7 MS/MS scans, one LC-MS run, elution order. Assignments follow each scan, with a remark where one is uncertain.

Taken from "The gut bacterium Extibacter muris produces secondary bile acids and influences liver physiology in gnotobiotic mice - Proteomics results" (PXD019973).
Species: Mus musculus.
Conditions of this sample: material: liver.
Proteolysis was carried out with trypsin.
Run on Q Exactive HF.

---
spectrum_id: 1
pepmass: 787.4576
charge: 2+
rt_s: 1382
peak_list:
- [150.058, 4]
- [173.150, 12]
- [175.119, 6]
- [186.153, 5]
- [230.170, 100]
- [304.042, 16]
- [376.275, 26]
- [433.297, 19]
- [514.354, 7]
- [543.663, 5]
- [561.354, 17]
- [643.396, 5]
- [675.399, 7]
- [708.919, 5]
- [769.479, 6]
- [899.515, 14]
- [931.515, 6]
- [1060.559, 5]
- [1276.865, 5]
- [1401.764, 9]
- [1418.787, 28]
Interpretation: [TMT6plex]-KGVEGAQNQGK[TMT6plex] (tentative, 50%) / K[TMT6plex]GVEGAQNQGK[TMT6plex] (tentative, 45%)
Same sequence; the site is what is uncertain.
Ion assignments (first sequence): intact tag at 230.170, y1 at 376.275, y2 at 433.297, b3 at 514.354, y3 at 561.354, b4 at 643.396, y4 at 675.399, b7 at 899.515, y7 at 931.515, y8 at 1060.559

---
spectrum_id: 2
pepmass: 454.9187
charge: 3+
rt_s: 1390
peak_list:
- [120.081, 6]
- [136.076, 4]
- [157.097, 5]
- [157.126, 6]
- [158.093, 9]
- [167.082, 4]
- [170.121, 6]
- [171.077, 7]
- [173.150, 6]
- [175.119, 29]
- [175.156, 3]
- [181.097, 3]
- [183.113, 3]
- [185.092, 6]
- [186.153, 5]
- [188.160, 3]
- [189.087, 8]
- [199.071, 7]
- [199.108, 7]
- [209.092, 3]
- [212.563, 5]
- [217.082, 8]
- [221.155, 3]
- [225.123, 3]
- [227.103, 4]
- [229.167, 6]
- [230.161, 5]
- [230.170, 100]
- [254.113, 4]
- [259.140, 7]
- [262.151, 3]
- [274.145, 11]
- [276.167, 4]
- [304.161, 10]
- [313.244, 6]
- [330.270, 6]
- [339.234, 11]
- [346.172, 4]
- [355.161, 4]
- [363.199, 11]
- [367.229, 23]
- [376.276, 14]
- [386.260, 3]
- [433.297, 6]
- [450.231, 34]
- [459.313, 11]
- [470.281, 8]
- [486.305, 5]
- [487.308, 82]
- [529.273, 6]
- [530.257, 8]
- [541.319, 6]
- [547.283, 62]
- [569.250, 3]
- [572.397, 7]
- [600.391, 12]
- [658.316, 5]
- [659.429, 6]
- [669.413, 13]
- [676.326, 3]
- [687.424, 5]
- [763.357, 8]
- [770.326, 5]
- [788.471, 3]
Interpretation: K[TMT6plex]ELSEPSSTR (good, 85%) / [TMT6plex]-KELSEPSSTR (speculative, 15%)
Same sequence; the site is what is uncertain.
Ion assignments (first sequence): PS-CO internal at 157.097, y1-NH3 at 158.093, PS-H2O internal at 167.082, ST-H2O internal at 171.077, y1 at 175.119, PS internal at 185.092, ST internal at 189.087, SE-H2O internal at 199.071, EP-CO internal at 199.108, EP-H2O internal at 209.092, SE internal at 217.082, EP internal at 227.103, intact tag at 230.170, y2-NH3 at 259.140, y5^2+ at 274.145, y2 at 276.167, a1 at 330.270, y3-NH3 at 346.172, y3 at 363.199, y4 at 450.231, a2 at 459.313, b2-NH3 at 470.281, b2 at 487.308, y5-H2O at 529.273, y5-NH3 at 530.257, y5 at 547.283, a3 at 572.397, b3 at 600.391, y6-H2O at 658.316, a4 at 659.429, b4-H2O at 669.413, y6 at 676.326, b4 at 687.424, y7 at 763.357

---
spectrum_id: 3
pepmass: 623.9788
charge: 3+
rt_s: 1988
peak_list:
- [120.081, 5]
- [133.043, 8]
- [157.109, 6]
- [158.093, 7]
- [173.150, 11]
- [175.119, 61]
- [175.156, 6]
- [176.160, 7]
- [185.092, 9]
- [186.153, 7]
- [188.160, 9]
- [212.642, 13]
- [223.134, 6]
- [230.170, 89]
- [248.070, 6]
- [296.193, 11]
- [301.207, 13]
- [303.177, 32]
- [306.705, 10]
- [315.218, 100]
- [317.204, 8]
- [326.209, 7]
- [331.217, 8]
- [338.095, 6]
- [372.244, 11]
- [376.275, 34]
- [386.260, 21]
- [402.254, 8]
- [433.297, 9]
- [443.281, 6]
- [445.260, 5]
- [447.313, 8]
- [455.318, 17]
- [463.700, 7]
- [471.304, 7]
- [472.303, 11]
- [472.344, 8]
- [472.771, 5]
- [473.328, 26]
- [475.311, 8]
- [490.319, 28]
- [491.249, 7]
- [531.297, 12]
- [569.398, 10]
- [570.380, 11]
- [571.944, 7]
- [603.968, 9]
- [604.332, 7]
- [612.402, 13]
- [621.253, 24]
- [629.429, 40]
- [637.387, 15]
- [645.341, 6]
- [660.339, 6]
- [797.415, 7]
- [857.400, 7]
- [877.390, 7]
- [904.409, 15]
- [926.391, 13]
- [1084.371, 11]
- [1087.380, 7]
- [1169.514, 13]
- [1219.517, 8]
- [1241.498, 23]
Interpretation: [TMT6plex]-TAEEEDEADPK[TMT6plex]R plus a sodium ion in place of a proton (+21.982 Da), site not determined (good, 90%)
Ion assignments: y1-H2O at 157.109, y1-NH3 at 158.093, y1 at 175.119, intact tag at 230.170, y3-NH3^2+ at 306.705, y3^2+ at 315.218, b1 at 331.217, D[Cation:Na]EA internal at 338.095, b2 at 402.254, y6^2+ at 472.771, b3 at 531.297, y3-NH3 at 612.402, y3 at 629.429, b4 at 660.339, b6 at 926.391, b9 at 1241.498

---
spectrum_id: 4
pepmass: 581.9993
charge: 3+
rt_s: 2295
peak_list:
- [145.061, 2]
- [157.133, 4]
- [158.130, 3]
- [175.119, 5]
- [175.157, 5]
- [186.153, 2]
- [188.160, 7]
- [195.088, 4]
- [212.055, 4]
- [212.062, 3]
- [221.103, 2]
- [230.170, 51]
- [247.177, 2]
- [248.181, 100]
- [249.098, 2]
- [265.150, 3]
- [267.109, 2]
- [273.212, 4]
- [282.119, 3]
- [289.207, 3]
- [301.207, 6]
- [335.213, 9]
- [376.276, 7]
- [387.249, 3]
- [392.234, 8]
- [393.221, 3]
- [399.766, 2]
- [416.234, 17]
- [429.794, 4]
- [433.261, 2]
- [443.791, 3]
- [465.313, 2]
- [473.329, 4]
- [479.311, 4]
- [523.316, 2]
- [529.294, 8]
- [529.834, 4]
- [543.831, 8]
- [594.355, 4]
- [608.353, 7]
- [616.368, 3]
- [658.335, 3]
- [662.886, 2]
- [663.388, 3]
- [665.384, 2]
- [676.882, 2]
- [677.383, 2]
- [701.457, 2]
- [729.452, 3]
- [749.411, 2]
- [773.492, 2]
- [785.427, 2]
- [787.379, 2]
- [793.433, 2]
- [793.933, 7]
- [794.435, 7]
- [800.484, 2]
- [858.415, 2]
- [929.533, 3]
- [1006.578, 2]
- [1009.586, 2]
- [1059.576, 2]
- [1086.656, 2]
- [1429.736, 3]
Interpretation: none found

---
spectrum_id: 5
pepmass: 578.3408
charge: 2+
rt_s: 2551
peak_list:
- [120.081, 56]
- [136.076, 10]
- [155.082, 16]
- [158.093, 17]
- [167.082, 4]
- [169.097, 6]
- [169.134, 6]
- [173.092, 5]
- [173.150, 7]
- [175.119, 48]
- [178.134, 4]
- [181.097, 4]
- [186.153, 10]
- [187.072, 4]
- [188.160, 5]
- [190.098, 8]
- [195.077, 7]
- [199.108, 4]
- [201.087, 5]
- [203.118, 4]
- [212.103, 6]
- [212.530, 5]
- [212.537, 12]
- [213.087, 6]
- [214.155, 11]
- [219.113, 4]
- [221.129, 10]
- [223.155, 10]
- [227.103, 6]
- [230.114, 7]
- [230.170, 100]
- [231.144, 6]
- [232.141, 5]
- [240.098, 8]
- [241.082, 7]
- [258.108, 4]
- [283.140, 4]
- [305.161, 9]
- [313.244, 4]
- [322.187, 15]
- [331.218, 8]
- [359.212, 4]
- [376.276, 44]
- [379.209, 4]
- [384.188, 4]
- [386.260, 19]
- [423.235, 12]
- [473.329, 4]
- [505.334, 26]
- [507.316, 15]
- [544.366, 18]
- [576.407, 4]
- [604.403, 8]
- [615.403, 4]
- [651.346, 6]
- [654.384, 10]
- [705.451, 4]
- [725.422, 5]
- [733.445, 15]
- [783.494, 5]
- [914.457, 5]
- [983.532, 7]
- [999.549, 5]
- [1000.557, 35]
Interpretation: FK[TMT6plex]VETFR (good, 95%)
Ion assignments: F immonium at 120.081, y1-NH3 at 158.093, y1 at 175.119, intact tag at 230.170, y2-NH3 at 305.161, y2 at 322.187, y3 at 423.235, b2 at 505.334, a3 at 576.407, b3 at 604.403, y5 at 651.346, a4 at 705.451, b4 at 733.445

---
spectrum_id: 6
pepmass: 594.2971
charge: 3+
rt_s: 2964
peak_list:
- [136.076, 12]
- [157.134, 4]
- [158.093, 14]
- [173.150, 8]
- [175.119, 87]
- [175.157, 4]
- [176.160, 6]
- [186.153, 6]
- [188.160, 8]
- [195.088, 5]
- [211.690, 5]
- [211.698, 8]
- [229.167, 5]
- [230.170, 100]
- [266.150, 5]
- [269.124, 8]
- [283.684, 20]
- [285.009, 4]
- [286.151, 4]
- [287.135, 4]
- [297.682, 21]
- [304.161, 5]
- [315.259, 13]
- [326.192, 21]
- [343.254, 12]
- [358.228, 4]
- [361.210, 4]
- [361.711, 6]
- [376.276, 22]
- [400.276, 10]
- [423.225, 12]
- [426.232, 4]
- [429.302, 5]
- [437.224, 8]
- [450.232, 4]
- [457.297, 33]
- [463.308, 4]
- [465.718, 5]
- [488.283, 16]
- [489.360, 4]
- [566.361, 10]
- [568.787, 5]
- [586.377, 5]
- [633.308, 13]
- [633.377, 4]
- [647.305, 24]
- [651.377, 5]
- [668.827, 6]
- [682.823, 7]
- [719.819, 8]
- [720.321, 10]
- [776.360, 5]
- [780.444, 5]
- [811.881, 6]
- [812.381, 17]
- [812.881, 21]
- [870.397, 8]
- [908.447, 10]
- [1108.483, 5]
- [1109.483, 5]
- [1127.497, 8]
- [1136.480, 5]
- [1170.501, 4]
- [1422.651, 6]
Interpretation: [TMT6plex]-IGGHGAEYGAEALER with a sodium ion in place of a proton (+21.982 Da); the site is not settled (good, 90%)
Ion assignments: Y immonium at 136.076, y1-NH3 at 158.093, y1 at 175.119, GH internal at 195.088, intact tag at 230.170, y2-H2O at 286.151, y2-NH3 at 287.135, b4^2+ at 297.682, y2 at 304.161, a1 at 315.259, b5^2+ at 326.192, b1 at 343.254, b6^2+ at 361.711, b2 at 400.276, a3 at 429.302, b7^2+ at 437.224, b3 at 457.297, y4 at 488.283, b11^2+ at 647.305, b5 at 651.377, b12^2+ at 682.823, y14^2+ at 719.819, y14^2+ M+1 at 720.321, y8 at 908.447, y11-NH3 at 1170.501

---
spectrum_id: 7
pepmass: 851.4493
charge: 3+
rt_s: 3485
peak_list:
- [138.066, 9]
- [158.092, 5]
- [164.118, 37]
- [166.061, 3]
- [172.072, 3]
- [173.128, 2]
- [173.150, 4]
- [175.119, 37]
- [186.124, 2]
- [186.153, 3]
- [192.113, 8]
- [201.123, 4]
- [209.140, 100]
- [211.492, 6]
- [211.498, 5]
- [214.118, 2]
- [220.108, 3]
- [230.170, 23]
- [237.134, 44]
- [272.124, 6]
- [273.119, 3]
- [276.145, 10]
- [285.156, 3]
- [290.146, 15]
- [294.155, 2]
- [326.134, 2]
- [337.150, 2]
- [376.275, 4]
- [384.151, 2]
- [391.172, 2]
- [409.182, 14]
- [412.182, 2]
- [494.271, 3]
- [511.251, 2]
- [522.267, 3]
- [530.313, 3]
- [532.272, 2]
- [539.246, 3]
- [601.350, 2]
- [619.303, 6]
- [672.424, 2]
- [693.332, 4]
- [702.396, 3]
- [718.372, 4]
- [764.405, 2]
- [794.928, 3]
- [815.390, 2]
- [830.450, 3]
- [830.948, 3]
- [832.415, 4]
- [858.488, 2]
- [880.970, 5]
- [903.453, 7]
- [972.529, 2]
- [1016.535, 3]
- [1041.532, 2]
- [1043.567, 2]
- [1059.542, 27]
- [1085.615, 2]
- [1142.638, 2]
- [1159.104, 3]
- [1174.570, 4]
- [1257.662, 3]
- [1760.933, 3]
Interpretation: HVGDLGNVTAGK[TMT6plex]DGVANVSIEDR (firm, 99%)
Ion assignments: y1-NH3 at 158.092, GN internal at 172.072, VT-CO internal at 173.128, y1 at 175.119, NV-CO internal at 186.124, VT internal at 201.123, a2 at 209.140, NV internal at 214.118, intact tag at 230.170, b2 at 237.134, VGD internal at 272.124, y2-NH3 at 273.119, b3-H2O at 276.145, LGN internal at 285.156, y2 at 290.146, b3 at 294.155, b4-H2O at 391.172, b4 at 409.182, a5 at 494.271, b11^2+ at 511.251, b5 at 522.267, GK[TMT6plex]D internal at 530.313, y4 at 532.272, AGK[TMT6plex]D internal at 601.350, y5 at 619.303, b7 at 693.332, y6 at 718.372, y13^2+ at 794.928, y7-NH3 at 815.390, y14^2+ at 830.450, y14^2+ M+1 at 830.948, y7 at 832.415, y15^2+ at 880.970, y8 at 903.453, y10-H2O at 1041.532, y10 at 1059.542, y11 at 1174.570, y15 at 1760.933